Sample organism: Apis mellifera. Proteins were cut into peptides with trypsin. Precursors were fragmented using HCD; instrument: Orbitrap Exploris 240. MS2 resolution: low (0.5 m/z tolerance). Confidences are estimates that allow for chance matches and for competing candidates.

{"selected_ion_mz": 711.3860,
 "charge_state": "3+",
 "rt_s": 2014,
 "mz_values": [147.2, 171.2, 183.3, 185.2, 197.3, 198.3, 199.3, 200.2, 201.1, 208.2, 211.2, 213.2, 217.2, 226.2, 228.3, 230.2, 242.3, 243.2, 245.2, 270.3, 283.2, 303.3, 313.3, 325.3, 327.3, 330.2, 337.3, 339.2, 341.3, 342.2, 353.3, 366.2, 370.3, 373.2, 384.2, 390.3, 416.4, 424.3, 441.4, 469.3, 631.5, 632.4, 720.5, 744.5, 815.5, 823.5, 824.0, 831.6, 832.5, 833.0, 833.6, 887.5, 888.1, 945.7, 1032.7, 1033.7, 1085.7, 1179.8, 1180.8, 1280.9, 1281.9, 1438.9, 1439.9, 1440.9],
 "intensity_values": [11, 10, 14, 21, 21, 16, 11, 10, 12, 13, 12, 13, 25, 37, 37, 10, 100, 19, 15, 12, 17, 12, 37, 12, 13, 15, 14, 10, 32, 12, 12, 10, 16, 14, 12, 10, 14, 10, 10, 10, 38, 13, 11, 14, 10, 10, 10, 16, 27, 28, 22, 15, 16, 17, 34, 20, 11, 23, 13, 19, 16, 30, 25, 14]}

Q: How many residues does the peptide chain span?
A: 20 amino acid residues.

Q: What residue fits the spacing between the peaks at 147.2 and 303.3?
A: Measured gap 156.1 versus residue mass 156.1: a match to arginine (R).

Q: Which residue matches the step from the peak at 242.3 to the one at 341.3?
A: Subtraction gives 99.0, which matches the residue mass of valine (V) (99.1).

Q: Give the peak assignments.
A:
147.2 y1
303.3 y2
416.4 y3
631.5 y5
744.5 y6
831.6 y7
945.7 y8
1032.7 y9
1179.8 y10
1280.9 y11
1438.9 y13
832.5 y15^2
242.3 b3
341.3 b4
469.3 b5
823.5 y15-H2O^2
887.5 y16-H2O^2
313.3 a4
441.4 a5
632.4 y5 iso1
1033.7 y9 iso1
1180.8 y10 iso1
1281.9 y11 iso1
1439.9 y13 iso1

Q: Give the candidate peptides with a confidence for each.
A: AGLVQPQGTTFSNSISQLRK
Reliability: 99%

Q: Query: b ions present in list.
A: b3, b4 and b5.

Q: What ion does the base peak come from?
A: m/z 242.3 = b3; the first 3 residues (AGL), charge 1+.

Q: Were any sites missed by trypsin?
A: Missed sites: 1, after R19.

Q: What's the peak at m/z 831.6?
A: That's y7 at m/z 831.6, in other words the last 7 residues (SISQLRK), charge 1+.